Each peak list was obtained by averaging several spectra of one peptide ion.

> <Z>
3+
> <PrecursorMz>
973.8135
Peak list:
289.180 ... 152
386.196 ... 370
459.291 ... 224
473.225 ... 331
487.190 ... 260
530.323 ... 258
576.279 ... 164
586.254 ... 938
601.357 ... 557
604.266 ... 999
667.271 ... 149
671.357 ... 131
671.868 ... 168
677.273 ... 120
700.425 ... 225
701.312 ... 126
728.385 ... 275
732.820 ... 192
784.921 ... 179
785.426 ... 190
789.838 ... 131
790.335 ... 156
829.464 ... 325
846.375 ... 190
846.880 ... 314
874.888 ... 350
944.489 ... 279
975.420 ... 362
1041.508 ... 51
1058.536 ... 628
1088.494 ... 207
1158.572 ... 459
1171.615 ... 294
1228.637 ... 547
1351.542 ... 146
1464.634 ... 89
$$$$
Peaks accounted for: y3+ +AAK at 289.18, y5+ +GL at 459.29, y6+ +A at 530.32, y7+ +A at 601.36, y8+ +V at 700.43, y9+ +E at 829.46, y10+ +D at 944.49, y11+ +N at 1058.54, y12+ +L at 1171.62, y13+ +G at 1228.64, y14++ +L at 671.36, y15++ +N at 728.39, y16++ +L at 784.92, y23++ at 1158.57, b5+ at 386.20, b6+ +S at 473.23, b7+ +M at 604.27, b8+ +P at 701.31, b14+ at 1351.54, b15+ +L at 1464.63, y11-NH3+ at 1041.51, b7-H2O+ at 586.25, a7+ at 576.28, y14++ 13C at 671.87, y16++ 13C at 785.43
Possible sequences:
1) SGAAVSMPGM[Oxidation]MDTVLNLGLNDEVAAGLAAK (0.55)
2) SGAAVSMPGMM[Oxidation]DTVLNLGLNDQ[Deamidated]VAAGLAAK (0.20)
3) SGAAVSMPGM[Oxidation]MDTVLNLGLNDQ[Deamidated]VAAGLAAK (0.15)

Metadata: The sample was taken from Zea mays. Precursor fragmentation: CID.